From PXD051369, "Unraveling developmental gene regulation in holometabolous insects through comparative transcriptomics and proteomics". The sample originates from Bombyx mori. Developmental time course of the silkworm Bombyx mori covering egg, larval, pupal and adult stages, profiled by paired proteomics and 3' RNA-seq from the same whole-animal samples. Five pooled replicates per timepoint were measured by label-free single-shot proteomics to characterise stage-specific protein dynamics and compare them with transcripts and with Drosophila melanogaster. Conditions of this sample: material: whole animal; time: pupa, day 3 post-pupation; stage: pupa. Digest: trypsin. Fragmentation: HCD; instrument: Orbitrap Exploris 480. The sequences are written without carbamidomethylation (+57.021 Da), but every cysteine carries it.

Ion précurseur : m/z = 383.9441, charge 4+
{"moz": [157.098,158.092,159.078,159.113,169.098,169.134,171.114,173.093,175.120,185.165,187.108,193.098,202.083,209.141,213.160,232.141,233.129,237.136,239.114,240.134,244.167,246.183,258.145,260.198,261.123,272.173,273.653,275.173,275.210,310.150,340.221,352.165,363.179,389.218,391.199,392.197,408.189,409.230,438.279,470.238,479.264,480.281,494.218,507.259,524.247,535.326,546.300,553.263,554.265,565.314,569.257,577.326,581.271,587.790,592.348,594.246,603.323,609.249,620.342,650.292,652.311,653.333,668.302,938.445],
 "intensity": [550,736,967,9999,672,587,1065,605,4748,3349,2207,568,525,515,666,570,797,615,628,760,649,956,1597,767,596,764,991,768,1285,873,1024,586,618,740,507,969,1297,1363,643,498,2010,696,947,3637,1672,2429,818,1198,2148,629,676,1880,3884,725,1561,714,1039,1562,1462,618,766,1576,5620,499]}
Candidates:
- SVATHVDQCPYKK	0.99
PTMs: only the fixed ones
Elemental formula: C66H105N19O21S
Cleavages seen: 7 of 12
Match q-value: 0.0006
Measured neutral mass: 1531.747 Da
Order not fixed by the main ion series: S1-V2, H5-V6, D7-C9
Assigned peaks: 159.113 [a2+], 169.098 [b2-H2O+], 187.108 [b2+], 240.134 [b3-H2O+], 258.145 [b3+], 275.210 [y2+], 310.150 [int. ATH], 352.165 [int. HVD], 389.218 [int. PYK], 392.197 [y9+++], 438.279 [y3+], 535.326 [y4+], 587.790 [y9++], 938.445 [y7+]